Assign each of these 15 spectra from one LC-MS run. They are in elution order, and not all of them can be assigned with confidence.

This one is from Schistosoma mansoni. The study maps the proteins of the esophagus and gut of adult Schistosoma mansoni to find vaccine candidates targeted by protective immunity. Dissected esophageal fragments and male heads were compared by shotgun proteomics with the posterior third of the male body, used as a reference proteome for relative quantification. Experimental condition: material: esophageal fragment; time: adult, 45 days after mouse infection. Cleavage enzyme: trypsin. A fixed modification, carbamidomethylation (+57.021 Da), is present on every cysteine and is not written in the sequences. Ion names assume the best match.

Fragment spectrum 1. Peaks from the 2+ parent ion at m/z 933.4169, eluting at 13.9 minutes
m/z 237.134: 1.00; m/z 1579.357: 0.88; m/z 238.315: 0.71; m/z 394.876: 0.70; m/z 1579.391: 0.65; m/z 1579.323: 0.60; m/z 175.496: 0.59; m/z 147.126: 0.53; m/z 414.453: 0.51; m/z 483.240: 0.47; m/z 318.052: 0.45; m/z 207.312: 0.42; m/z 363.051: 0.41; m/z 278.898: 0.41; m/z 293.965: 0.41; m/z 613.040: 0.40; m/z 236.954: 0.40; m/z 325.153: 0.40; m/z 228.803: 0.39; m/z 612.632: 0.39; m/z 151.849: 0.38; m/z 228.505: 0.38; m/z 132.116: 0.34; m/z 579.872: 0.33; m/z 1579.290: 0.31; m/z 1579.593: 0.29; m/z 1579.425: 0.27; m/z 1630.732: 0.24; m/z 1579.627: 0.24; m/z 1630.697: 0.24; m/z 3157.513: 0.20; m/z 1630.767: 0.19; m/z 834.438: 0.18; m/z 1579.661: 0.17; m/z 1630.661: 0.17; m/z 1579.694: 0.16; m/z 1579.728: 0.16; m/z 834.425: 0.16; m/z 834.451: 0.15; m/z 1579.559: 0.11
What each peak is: no assignments
Proposed sequence: not identified

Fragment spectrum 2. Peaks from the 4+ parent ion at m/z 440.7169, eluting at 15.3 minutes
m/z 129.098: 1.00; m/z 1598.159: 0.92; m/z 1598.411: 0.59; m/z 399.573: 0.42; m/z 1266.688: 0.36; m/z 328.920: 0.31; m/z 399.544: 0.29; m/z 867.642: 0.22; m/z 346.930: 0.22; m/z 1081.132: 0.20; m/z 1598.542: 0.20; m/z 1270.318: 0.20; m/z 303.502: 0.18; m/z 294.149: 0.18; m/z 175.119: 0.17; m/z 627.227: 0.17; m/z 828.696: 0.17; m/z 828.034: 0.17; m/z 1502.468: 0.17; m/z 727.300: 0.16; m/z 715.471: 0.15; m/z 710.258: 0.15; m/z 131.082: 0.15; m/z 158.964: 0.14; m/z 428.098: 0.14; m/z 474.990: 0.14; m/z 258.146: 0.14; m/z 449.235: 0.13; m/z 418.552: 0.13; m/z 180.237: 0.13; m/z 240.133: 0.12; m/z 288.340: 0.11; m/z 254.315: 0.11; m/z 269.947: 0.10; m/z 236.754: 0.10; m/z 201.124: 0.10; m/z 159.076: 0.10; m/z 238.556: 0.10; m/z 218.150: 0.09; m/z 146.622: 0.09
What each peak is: no assignments
Proposed sequence: no confident match

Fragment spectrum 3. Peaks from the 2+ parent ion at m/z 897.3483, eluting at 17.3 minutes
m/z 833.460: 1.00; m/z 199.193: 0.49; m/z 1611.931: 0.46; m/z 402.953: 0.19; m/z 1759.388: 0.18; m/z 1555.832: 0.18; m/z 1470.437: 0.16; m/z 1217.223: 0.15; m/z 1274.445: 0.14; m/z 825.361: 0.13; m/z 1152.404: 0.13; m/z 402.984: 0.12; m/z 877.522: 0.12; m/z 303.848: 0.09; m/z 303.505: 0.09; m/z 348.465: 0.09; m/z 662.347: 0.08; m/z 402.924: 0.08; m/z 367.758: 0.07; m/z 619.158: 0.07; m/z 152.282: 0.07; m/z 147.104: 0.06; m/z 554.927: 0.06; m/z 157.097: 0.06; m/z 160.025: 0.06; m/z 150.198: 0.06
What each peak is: no assignments
Proposed sequence: unknown

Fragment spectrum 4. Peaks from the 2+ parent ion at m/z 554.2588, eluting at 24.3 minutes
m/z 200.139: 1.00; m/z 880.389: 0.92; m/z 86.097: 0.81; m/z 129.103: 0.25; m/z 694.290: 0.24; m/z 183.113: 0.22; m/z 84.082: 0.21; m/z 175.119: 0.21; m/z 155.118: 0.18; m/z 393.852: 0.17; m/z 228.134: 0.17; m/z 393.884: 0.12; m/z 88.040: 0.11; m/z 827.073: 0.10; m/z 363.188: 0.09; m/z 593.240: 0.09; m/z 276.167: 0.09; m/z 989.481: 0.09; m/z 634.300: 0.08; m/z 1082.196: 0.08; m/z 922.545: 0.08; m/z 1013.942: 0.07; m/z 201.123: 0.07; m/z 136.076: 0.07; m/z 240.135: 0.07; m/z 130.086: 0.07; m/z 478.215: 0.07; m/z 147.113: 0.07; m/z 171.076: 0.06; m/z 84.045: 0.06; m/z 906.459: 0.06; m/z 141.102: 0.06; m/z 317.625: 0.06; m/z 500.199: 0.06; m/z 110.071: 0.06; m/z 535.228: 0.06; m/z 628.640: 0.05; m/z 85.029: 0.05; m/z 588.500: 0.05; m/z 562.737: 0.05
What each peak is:
- 147.113: y1
- 363.188: y3
- 478.215: y4
- 593.240: y5
- 694.290: y6
- 880.389: y8
- 228.134: b2
- 129.103: y1-H2O
- 130.086: y1-NH3
- 200.139: a2
- 183.113: int IS-H2O
- 201.123: int IS
- 84.045: E-H2O immonium
- 84.082: K-NH3 immonium
- 86.097: L/I immonium
- 88.040: D immonium
Proposed sequence: NISVTDDSEK 0.90
Precursor mass error: -5.5 ppm
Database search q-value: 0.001

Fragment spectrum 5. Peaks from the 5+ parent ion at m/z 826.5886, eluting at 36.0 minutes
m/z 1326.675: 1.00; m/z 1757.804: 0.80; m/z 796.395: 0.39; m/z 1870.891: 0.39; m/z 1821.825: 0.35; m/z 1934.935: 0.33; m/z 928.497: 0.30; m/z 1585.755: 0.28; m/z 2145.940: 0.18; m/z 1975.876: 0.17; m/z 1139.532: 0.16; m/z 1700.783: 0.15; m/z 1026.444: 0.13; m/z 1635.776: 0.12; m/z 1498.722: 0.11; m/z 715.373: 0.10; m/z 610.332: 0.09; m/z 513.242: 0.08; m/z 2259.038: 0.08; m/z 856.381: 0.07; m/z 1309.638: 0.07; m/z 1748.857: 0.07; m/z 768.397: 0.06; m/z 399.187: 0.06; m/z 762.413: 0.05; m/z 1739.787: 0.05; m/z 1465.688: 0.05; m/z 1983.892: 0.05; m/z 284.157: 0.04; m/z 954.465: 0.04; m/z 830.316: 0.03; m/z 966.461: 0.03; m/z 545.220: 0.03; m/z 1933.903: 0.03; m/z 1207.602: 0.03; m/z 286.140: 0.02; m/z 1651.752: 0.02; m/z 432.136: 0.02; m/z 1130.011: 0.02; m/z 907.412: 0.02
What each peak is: no assignments
Proposed sequence: no confident match

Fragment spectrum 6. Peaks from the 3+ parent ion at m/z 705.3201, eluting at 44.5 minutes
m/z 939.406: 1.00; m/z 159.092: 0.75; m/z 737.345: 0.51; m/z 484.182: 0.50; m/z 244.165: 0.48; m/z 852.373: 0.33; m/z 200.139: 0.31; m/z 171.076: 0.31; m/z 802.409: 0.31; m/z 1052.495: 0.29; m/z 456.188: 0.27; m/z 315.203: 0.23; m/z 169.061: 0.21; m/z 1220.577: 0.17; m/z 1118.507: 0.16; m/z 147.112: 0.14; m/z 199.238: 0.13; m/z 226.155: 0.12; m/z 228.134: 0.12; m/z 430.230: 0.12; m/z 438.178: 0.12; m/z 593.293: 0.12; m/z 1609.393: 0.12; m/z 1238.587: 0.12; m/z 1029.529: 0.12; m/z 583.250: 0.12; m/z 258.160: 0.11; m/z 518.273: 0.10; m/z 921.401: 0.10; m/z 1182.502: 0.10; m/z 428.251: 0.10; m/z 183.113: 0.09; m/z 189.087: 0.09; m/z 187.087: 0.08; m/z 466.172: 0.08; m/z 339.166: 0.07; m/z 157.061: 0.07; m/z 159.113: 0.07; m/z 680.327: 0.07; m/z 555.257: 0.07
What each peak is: no assignments
Proposed sequence: none found

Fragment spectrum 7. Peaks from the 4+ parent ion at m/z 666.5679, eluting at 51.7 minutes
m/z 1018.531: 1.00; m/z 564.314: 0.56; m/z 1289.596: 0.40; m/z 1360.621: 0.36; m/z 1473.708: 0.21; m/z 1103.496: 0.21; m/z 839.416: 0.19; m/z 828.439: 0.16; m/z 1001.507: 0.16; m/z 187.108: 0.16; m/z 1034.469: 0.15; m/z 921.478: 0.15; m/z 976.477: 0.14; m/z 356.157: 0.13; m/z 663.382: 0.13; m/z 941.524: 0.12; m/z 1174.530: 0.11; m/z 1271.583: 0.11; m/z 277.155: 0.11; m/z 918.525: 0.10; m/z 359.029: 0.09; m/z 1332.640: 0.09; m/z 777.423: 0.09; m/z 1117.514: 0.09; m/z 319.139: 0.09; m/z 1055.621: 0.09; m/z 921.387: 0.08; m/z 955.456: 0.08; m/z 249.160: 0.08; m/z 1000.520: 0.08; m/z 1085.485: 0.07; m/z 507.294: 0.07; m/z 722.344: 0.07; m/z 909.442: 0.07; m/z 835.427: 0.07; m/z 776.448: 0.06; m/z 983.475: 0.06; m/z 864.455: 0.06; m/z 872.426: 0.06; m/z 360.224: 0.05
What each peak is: no assignments
Proposed sequence: no confident match

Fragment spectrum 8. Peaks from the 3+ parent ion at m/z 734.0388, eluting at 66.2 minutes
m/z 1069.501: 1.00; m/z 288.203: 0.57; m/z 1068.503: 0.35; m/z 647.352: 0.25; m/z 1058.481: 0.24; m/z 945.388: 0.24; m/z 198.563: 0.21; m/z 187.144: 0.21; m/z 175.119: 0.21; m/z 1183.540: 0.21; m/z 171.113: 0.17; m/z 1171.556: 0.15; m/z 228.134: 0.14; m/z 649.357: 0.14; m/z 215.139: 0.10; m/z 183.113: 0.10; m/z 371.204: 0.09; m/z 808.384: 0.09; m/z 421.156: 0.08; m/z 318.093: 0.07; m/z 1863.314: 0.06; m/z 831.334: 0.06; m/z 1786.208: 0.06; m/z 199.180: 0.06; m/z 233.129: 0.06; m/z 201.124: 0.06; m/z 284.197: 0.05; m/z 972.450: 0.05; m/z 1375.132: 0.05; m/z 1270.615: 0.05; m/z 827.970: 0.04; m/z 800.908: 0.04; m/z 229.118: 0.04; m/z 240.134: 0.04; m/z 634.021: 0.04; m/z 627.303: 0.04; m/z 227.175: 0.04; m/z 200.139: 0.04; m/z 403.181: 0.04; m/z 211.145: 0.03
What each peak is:
- 371.204: y3
- 831.334: y7
- 945.388: y8
- 1058.481: y9
- 1171.556: y10
- 1270.615: y11
- 215.139: b2
- 627.303: b6-H2O
- 187.144: a2
- 318.093: int SDD
Proposed sequence: LTSDDLLATVLLNDSEEHSK 0.90
Precursor mass error: +1.8 ppm
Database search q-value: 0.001

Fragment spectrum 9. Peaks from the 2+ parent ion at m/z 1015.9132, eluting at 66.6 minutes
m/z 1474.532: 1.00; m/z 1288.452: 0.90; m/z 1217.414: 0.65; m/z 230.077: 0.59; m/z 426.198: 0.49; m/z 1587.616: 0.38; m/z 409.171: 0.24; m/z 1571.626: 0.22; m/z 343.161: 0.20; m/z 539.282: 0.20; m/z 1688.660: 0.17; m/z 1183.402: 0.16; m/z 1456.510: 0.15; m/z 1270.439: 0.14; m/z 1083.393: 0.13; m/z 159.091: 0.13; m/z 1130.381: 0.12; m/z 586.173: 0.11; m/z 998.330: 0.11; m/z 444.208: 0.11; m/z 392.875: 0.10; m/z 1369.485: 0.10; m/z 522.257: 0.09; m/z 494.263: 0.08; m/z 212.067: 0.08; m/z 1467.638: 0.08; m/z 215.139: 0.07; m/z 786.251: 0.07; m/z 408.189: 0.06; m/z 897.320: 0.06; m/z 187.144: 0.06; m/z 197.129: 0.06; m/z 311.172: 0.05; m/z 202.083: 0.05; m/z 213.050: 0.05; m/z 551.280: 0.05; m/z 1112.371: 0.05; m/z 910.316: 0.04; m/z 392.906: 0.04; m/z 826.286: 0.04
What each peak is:
- 1369.485: y12
- 1688.660: y15
- 215.139: b2
- 197.129: b2-H2O
- 187.144: a2
Proposed sequence: LTQSMTNESCTGPDSSCR 0.35

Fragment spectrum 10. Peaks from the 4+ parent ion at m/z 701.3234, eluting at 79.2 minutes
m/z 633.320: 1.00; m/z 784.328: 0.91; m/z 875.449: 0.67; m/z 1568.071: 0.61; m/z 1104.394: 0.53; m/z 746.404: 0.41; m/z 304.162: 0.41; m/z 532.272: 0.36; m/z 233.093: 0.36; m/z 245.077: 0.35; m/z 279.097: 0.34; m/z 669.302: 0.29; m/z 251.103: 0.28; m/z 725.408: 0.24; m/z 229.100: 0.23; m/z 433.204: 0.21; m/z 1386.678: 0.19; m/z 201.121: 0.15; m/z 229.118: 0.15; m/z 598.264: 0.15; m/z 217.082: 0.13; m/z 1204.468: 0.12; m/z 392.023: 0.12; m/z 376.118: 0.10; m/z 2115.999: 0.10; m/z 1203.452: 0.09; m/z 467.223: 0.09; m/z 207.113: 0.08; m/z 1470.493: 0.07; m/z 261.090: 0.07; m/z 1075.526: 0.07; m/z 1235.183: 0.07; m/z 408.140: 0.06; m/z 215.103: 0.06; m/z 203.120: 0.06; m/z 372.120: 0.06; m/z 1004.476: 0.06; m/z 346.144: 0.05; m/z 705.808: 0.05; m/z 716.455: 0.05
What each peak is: no assignments
Proposed sequence: none found

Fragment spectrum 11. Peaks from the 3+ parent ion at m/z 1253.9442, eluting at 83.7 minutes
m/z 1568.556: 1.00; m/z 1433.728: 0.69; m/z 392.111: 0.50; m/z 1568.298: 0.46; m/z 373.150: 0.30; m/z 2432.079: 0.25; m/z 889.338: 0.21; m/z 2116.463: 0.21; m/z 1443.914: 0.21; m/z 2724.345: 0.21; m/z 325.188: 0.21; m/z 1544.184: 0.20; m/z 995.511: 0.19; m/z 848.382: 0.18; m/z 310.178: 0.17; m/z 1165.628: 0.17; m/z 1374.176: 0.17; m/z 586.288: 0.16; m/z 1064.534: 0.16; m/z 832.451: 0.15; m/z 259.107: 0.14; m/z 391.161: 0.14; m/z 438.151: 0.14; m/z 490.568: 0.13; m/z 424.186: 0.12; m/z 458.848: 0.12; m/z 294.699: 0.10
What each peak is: no assignments
Proposed sequence: unknown

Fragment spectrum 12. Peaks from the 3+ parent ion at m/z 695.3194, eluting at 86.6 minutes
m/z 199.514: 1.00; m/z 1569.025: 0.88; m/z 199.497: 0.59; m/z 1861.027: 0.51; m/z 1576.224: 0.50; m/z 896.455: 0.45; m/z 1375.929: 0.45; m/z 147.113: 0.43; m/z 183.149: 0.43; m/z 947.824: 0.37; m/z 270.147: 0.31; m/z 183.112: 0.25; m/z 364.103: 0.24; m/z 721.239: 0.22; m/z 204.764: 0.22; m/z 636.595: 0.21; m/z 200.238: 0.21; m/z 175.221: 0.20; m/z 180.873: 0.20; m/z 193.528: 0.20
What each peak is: no assignments
Proposed sequence: none found

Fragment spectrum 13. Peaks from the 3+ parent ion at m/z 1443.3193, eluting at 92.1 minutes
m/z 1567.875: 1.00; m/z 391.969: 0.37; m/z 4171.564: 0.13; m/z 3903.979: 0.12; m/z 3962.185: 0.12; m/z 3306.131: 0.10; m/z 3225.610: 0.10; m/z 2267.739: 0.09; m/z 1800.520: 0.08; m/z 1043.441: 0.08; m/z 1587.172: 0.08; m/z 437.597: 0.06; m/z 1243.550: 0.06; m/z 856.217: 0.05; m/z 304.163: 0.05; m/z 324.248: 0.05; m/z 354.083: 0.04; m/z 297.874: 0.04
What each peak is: no assignments
Proposed sequence: no confident match

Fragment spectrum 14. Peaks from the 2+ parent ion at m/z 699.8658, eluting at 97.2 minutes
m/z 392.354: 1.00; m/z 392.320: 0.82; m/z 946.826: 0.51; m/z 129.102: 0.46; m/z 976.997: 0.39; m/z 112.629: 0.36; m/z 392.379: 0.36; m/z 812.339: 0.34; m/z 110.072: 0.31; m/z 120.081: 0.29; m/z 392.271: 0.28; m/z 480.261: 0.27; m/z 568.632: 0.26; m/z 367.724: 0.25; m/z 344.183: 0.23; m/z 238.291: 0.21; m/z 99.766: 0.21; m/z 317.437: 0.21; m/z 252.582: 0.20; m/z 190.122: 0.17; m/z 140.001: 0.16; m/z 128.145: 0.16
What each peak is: no assignments
Proposed sequence: not identified

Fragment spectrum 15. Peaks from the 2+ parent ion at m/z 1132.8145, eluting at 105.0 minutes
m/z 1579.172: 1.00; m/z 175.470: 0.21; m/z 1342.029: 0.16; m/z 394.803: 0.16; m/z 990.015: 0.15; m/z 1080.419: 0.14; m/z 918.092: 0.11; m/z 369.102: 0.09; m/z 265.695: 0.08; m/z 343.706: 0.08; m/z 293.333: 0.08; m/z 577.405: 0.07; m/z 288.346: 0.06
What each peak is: no assignments
Proposed sequence: none found